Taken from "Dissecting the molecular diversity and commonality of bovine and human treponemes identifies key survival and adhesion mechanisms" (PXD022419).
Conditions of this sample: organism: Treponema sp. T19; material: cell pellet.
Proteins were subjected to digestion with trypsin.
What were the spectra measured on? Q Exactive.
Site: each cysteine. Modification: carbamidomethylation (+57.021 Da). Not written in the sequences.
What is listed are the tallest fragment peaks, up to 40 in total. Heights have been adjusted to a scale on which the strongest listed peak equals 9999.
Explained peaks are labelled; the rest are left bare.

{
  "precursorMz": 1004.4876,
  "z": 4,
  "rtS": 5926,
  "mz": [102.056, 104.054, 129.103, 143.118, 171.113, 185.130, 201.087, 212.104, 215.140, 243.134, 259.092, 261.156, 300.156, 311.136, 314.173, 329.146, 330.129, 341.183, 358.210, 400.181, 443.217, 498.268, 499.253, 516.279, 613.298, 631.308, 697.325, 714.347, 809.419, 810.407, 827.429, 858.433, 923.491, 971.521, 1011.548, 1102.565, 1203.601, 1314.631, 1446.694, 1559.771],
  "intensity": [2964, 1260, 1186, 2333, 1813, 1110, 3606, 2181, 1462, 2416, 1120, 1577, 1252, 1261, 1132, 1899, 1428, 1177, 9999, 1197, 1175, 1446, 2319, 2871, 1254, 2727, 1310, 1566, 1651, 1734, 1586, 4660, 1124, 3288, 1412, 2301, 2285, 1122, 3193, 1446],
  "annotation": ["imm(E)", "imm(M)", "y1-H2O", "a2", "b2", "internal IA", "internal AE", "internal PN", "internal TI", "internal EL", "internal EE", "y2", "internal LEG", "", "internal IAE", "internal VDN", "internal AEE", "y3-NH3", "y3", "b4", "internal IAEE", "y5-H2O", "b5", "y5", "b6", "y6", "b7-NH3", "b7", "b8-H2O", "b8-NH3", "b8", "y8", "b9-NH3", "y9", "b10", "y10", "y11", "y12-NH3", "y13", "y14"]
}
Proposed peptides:
1) AVDNVNTIIAEELEGMDALEQAEIDQTMLNLDGTPNK - highly likely
Modified residues: none | Elemental formula: C168H276N44O65S2 | Calculated mass: 4013.9086 Da | Precursor mass error: +3.2 ppm | Share of listed intensity explained: 98% | Cleavages seen: 17 of 36 | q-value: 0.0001 | Protein: Enolase (eno, A0AA87NK67) | Protein positions: 67-103 | Precursor neutral mass: 4013.921 Da